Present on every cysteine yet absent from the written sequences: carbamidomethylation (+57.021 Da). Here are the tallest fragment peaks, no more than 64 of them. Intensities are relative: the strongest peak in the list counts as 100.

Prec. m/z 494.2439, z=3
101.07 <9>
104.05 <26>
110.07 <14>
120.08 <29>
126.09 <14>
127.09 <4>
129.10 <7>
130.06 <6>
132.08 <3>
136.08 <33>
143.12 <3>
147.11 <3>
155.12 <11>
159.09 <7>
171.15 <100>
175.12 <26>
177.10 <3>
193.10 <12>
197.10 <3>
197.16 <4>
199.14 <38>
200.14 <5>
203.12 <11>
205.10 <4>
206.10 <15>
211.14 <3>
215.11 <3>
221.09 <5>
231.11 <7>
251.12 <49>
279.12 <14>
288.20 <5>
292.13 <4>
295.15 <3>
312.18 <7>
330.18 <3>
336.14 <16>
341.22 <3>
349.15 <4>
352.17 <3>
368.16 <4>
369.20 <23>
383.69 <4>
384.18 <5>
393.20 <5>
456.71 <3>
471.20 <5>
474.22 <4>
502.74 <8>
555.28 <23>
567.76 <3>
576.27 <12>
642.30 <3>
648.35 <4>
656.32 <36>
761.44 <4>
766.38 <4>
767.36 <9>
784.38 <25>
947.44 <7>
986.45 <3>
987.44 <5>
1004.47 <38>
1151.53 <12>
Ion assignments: {"175.12": "y1", "312.18": "y2", "369.20": "y3", "555.28": "y4", "656.32": "y5", "784.38": "y6", "947.44": "y7", "474.22": "y7(2+)", "1004.47": "y8", "502.74": "y8(2+)", "1151.53": "y9", "576.27": "y9(2+)", "199.14": "b2", "330.18": "b3", "295.15": "y2-NH3", "352.17": "y3-NH3", "766.38": "y6-H2O", "767.36": "y6-NH3", "383.69": "y6-H2O(2+)", "384.18": "y6-NH3(2+)", "986.45": "y8-H2O", "987.44": "y8-NH3", "171.15": "a2", "177.10": "internal FG-CO", "193.10": "internal GY-CO", "203.12": "internal VM-CO", "205.10": "internal FG", "221.09": "internal GY", "231.11": "internal VM", "251.12": "internal MF-CO", "279.12": "internal MF", "292.13": "internal YQ", "336.14": "internal MFG", "349.15": "internal GYQ", "368.16": "internal FGY", "101.07": "imm Q", "104.05": "imm M", "110.07": "imm H", "120.08": "imm F", "136.08": "imm Y", "159.09": "imm W"}
Candidate sequences:
- VVMFGYQTWGHR - 0.99
Modified residues: none
Elemental formula: C69H97N19O16S
Monoisotopic mass: 1479.7081 Da
Precursor mass error: +1.2 ppm
Cleavages seen: 10 of 11
Source protein: Formyltransferase (SCO0499, Q9RK07)
Organism: Streptomyces coelicolor
Observed mass: 1479.710 Da

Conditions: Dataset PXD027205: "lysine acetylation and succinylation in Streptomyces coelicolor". Source species: Streptomyces coelicolor. The study maps lysine acetylation and succinylation in Streptomyces coelicolor and tests how deleting the sirtuin-type deacylases CobB1 and CobB2 changes them. Wild type was profiled for the acetylome, and wild type, ∆SccobB1 and ∆SccobB2 were quantified in three biological replicates after antibody enrichment of acetylated or succinylated peptides. Recorded for this sample: strain: M145; material: mycelium cells; medium: TSB with 50 mM glucose; time: log phase, 2 days. Protein digestion was performed with trypsin. Spectra were acquired by HCD fragmentation; the instrument was Q Exactive HF-X.